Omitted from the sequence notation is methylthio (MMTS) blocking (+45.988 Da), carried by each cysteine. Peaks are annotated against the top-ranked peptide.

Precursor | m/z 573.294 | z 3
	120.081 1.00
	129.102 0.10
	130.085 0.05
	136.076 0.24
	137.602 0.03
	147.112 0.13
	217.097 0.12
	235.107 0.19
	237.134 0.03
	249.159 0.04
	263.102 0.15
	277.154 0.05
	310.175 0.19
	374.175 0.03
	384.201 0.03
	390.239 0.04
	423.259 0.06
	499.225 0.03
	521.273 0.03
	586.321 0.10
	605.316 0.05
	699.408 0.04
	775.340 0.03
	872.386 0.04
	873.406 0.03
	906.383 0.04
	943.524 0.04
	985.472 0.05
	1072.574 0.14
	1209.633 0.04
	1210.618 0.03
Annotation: 147.112 y1 +K; 310.175 y2 +Y; 423.259 y3 +L; 586.321 y4 +Y; 699.408 y5 +L; 943.524 y7 +MI; 1072.574 y8 +E; 1209.633 y9 +H; 605.316 y9++; 263.102 b2 +FD; 775.340 b6; 906.383 b7 +M; 129.102 y1-H2O; 130.085 y1-NH3; 235.107 a2; 237.134 int(VH); 249.159 int(LY-CO); 277.154 int(LY); 374.175 int(EMI); 384.201 int(FVH); 390.239 int(ILY); 499.225 int(DFVH); 120.081 immonium F; 136.076 immonium Y
Call: FDFVHEMILYLYK
Match confidence: very high, 99%
Molecular formula: C85H120N16O20S; Theoretical neutral mass: 1716.8586 Da; Intensity explained: 90%; Backbone bonds with an ion: 10 of 12; Protein's organism: Saccharomyces cerevisiae; Measured neutral mass: 1716.860 Da

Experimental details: The sample was obtained from Saccharomyces cerevisiae. Experimental condition: material: whole cell lysate, affinity pulldown eluate; medium: YPD; time: mid-exponential phase. Cleavage enzyme: trypsin. Mass spectrometer used: Q Exactive.